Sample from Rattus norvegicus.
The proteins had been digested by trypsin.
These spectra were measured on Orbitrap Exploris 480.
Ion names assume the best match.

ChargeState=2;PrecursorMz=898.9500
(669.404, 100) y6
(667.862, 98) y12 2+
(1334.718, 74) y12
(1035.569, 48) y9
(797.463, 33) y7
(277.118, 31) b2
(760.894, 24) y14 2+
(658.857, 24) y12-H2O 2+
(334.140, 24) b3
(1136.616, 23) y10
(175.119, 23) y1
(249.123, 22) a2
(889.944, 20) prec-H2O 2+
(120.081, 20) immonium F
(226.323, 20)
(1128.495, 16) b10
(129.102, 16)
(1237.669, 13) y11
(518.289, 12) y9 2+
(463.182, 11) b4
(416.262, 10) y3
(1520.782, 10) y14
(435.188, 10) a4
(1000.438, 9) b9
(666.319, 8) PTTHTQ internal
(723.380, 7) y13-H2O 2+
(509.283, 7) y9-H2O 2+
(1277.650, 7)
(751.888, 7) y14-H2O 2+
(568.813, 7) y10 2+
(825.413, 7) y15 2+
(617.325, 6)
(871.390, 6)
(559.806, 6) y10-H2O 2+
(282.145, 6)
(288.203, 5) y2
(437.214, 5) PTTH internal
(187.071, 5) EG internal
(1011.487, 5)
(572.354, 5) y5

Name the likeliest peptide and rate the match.
FEGEPTTHTQPGVQLR
Estimated probability: 0.99

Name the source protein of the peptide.
Septin (Septin6, A0A8I6AA08), residues 67 to 82 (shared; other genes: 1).

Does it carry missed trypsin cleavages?
Zero.

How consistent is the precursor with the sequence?
From the calculated m/z, 898.9499, an error of +0.1 ppm follows.

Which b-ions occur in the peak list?
b2, b3, b4, b9 and b10.